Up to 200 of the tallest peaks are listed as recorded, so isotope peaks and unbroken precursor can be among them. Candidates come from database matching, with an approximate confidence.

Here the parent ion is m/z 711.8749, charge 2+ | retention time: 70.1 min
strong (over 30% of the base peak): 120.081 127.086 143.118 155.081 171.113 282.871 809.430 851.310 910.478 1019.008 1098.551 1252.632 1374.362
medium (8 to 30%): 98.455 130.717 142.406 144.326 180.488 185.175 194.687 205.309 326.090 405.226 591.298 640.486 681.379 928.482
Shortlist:
1) AVGPSTTQLYMVR: firm, 99%
Modified residues: none
Mass error: +1.1 ppm
Intensity explained: 52%
Bond coverage: 6 of 12
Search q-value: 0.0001
Taxon: Sparus aurata
Neutral mass: 1421.735 Da
Fragment annotation:
y(7)+: 910.478
internal GP-CO: 127.086
b(2)+: 171.113
y(11)+: 1252.632
a(2)+: 143.118
y(6)+: 809.430
y(9)+: 1098.551
internal GP: 155.081
y(3)+: 405.226
y(5)+: 681.379

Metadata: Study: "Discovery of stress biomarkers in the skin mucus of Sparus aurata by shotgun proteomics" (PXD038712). The sample was sourced from Sparus aurata. The sample: material: skin mucus; treatment: hypoxia. Enzyme used for proteolysis: trypsin. Recorded on Q Exactive.